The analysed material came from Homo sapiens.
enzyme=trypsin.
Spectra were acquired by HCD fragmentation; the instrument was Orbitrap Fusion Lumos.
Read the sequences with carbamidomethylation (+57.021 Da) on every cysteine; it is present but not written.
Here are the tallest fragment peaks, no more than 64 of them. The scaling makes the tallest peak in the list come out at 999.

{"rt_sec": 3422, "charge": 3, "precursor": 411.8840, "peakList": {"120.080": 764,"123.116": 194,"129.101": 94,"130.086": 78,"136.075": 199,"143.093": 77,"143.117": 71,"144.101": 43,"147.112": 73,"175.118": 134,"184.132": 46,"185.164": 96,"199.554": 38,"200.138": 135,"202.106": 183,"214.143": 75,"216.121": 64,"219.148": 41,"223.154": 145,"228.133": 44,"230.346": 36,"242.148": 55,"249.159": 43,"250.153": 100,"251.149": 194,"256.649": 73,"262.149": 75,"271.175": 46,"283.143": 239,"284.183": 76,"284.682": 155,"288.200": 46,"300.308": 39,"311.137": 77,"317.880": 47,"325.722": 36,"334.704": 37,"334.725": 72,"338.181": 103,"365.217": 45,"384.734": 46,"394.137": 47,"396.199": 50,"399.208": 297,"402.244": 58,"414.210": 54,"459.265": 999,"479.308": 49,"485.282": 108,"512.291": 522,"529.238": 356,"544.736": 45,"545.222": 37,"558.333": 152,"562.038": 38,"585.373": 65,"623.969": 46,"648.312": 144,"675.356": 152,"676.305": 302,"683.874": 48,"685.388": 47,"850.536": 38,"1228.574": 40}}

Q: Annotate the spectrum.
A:
F immonium	120.080
Y immonium	136.075
y1	175.118
int NI-CO	200.138
a2	223.154
int NI	228.133
b2	251.149
y2-NH3	271.175
y2	288.200
b3-H2O	396.199
y3	402.244
b3	414.210
y4	459.265
b4	529.238
y5	558.333
a5	648.312
b5	676.305

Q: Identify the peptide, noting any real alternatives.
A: HLYDFVGNIR, probability 0.99

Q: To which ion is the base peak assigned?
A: It is y4 at m/z 459.265: the last 4 residues (GNIR), charge 1+.